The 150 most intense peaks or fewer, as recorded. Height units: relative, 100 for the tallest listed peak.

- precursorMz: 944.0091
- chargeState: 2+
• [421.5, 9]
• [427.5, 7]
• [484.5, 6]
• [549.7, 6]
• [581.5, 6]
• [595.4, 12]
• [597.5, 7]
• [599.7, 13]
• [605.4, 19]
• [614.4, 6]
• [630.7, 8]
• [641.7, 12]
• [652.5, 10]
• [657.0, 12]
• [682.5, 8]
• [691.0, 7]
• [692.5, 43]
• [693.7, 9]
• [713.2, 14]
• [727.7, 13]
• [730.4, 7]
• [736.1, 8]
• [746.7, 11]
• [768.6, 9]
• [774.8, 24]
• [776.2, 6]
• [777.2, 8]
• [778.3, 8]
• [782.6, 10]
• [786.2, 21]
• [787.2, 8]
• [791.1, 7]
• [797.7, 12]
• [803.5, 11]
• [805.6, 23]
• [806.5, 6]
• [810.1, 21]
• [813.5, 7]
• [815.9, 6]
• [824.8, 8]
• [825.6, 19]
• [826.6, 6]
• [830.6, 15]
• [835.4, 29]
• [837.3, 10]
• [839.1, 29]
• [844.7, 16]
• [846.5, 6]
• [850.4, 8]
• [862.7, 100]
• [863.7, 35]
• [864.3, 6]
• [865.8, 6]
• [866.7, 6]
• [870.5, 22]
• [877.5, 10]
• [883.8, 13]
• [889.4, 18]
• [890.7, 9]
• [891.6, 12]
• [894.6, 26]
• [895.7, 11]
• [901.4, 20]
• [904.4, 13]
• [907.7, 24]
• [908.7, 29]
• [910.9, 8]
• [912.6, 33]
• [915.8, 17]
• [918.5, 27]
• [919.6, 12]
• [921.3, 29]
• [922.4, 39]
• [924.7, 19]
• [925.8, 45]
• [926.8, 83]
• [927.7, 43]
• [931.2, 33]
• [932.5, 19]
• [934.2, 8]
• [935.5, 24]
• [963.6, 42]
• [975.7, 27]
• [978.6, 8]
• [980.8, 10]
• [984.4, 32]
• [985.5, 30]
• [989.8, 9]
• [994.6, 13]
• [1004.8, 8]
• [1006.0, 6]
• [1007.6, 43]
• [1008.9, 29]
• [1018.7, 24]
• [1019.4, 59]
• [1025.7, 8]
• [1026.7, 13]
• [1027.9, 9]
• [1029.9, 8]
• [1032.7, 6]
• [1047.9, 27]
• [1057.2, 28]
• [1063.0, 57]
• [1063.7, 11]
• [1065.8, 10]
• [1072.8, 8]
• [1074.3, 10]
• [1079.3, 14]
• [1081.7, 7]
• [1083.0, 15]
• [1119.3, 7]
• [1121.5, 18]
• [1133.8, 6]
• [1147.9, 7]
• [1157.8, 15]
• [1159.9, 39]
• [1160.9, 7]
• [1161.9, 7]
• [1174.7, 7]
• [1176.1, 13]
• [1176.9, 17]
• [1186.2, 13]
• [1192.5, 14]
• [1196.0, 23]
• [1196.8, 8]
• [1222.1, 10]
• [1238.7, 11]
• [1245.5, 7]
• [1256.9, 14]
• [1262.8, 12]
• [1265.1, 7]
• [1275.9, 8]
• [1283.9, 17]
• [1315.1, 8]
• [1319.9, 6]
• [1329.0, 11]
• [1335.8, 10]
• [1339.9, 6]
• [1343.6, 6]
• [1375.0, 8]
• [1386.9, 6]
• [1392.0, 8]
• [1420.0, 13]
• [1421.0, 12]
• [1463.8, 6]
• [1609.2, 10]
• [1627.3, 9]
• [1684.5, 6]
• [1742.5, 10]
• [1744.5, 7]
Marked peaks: 605.4: y6, 692.5: y7, 805.6: y8, 862.7: y9, 975.7: y10, 1063.0: y11, 484.5: b5, 825.6: b8, 912.6: b9, 1025.7: b10, 1083.0: b11, 1196.0: b12, 1339.9: b14, 1157.8: y12-H2O, 1386.9: y14-NH3, 595.4: b6-H2O, 894.6: b9-H2O, 797.7: a8, 806.5: y8 13C, 826.6: b8 13C, 863.7: y9 13C, 895.7: b9-H2O 13C, 1196.8: b12 13C
Putative IDs:
#1 LLDAAEVLSLGLSGTNADK, probability 90%
Elemental formula: C81H139N21O30; Error: +2.1 ppm; Explained intensity: 22%; Cleavages seen: 8 of 18; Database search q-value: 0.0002

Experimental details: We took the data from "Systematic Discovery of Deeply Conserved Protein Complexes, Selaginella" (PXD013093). The sample was taken from Selaginella moellendorffii. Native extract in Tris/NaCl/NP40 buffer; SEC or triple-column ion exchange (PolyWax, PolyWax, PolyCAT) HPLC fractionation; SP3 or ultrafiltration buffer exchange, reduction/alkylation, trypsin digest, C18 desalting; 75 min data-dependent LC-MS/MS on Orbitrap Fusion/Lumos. Digestion enzyme: trypsin. The instrument in this experiment was Orbitrap Fusion Lumos. MS2 resolution: low (0.5 m/z tolerance).